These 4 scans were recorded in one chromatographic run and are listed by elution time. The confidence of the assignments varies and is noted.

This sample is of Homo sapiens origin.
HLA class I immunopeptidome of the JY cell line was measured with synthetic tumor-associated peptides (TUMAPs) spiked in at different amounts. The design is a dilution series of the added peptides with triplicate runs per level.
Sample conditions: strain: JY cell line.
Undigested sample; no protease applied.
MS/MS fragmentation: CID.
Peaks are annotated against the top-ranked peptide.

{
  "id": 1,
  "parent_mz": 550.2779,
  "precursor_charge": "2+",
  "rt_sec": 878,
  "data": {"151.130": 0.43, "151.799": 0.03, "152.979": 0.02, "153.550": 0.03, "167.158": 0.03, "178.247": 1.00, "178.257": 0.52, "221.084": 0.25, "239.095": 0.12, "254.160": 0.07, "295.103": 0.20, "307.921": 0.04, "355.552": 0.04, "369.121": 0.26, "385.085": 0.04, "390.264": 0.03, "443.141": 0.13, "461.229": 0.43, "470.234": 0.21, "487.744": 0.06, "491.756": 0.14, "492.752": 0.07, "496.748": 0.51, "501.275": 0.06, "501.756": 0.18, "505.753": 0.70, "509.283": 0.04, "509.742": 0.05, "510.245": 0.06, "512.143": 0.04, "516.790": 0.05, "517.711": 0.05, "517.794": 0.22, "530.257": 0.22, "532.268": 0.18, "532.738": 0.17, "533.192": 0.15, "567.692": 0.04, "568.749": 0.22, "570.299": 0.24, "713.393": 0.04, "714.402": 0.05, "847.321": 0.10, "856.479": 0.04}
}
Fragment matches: -
Leading candidate: no confident match

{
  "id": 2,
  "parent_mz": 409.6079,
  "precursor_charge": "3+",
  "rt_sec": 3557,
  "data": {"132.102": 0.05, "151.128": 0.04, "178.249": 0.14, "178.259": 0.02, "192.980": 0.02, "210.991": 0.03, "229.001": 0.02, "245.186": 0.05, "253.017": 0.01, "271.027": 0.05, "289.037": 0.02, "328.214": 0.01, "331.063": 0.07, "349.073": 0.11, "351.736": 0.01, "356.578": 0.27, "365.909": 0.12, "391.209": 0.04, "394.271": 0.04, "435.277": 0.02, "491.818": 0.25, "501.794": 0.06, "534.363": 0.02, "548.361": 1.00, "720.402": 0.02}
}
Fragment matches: -
Leading candidate: none found

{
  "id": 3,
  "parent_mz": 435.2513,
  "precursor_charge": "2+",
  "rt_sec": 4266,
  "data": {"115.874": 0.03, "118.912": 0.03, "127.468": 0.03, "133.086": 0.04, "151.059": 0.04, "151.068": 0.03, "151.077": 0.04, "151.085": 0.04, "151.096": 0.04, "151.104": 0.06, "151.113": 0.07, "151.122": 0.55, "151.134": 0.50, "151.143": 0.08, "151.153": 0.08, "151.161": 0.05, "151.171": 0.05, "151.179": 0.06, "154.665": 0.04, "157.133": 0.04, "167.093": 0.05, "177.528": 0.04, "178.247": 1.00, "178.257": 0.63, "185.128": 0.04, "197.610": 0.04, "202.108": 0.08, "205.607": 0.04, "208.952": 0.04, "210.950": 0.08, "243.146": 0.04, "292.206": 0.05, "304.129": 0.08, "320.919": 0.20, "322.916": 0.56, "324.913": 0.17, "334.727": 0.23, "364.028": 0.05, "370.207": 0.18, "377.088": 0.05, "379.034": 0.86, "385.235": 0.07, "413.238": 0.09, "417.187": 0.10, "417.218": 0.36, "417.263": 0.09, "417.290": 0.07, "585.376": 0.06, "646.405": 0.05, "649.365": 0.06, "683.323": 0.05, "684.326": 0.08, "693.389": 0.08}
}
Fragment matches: -
Leading candidate: unknown

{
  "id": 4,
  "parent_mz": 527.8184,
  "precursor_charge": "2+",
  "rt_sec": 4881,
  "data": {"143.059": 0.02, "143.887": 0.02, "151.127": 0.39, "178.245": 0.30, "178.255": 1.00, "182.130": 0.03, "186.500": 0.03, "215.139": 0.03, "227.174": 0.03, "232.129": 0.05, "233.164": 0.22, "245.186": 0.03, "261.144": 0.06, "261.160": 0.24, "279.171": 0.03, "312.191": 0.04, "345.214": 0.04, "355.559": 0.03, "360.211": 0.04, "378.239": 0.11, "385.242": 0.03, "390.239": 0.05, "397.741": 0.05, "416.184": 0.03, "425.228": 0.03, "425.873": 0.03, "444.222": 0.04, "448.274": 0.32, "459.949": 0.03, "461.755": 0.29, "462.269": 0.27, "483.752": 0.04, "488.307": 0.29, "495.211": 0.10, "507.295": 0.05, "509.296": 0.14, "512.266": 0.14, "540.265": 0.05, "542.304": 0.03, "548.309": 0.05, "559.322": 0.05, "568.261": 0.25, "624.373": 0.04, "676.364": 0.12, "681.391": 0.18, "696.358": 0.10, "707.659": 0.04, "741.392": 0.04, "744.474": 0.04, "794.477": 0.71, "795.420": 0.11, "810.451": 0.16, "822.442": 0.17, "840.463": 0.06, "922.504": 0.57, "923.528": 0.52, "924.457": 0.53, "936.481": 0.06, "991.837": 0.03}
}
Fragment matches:
  227.174 y2-H2O
  233.164 a2
  245.186 y2
  261.160 b2
  397.741 y7++
  462.269 b8++
  624.373 y5
  681.391 y6
  794.477 y7
  810.451 b7
  923.528 b8
Leading candidate: FLLGEHLLL
Estimated probability: 0.90
Calculated monoisotopic mass: 1053.6223 Da | Cleavages seen: 5 of 8 | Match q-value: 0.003 | Taxon: Homo sapiens